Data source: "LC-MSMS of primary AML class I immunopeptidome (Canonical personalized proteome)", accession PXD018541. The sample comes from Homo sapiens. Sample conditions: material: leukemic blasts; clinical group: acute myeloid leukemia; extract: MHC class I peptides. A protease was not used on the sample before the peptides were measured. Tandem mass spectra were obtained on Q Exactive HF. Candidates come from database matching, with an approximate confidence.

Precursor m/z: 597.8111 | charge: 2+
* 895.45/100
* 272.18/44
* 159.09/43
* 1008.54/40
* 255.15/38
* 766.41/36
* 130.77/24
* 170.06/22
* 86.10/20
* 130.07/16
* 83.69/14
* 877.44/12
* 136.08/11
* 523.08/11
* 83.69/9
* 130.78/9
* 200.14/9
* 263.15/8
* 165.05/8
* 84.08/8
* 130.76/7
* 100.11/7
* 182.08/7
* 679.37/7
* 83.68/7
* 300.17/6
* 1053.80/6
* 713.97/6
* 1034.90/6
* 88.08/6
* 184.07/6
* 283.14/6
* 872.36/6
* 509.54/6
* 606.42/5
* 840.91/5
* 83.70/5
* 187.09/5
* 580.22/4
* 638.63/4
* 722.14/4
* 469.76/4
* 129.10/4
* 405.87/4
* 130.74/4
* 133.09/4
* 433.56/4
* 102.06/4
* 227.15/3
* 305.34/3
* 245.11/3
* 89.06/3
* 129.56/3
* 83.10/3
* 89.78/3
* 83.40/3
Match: WLESVRLEY
Probability correct: 99%
Mods: none | Calculated monoisotopic mass: 1193.6081 Da | Error: -0.4 ppm | Explained intensity: 50% | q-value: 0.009 | Species: Homo sapiens | Precursor neutral mass: 1193.608 Da | Order not fixed by the main ion series: V5-E8
Fragment matches:
y1+ 182.08
y5+ 679.37
y6+ 766.41
y7+ 895.45
y8+ 1008.54
b2+ 300.17
y7-H2O+ 877.44
a2+ 272.18
immonium L/I 86.10
immonium E 102.06
immonium Y 136.08
immonium W 159.09